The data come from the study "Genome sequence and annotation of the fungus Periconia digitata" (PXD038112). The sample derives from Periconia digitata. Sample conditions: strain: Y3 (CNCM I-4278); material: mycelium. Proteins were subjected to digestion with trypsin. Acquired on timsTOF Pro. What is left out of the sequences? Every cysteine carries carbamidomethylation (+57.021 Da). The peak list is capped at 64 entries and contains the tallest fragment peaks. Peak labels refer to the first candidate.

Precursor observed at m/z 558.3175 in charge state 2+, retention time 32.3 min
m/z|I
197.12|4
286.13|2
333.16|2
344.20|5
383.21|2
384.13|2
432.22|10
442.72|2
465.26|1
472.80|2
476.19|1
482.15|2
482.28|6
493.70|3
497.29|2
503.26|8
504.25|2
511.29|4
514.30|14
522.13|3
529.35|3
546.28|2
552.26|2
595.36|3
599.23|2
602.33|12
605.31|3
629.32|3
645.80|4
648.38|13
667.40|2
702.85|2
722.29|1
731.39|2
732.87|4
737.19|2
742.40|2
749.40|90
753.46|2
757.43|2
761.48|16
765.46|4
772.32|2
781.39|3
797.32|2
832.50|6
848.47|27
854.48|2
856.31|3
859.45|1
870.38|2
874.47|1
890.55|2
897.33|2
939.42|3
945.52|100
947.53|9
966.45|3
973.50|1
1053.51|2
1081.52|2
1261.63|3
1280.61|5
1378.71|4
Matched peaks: 432.22 y4, 503.26 y5 +A, 602.33 y6 +V, 749.40 y7 +F, 848.47 y8 +V, 945.52 y9 +P, 514.30 b5, 595.36 b6-H2O
Interpretation: GIPVFVAPMGK [very strong, 99%]
Modified residues: none
Formula: C53H86N12O12S
Backbone bonds with an ion: 6 of 10
Species: Periconia digitata
Observed mass: 1114.620 Da
Peptide ends: one end was not made by the enzyme
Order not fixed by the main ion series: G1-I2, P8-K11